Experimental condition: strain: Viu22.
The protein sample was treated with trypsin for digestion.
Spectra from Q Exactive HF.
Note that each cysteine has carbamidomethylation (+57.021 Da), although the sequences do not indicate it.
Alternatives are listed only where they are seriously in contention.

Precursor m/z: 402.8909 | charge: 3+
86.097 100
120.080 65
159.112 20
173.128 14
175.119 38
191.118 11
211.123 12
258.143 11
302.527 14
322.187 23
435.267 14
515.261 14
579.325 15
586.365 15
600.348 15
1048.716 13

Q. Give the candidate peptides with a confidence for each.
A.
1. SVRDGLGSLFR, 0.99

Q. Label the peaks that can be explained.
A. 86.097 (Imm-L/I); 120.080 (Imm-F); 175.119 (y1); 322.187 (y2); 159.112 (a2); 579.325 (y5); 515.261 (b5); 435.267 (y3); 258.143 (int(LGS))

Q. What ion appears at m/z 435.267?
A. You are looking at y3 at m/z 435.267, which corresponds to the last 3 residues (LFR), charge 1+.

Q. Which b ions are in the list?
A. b5.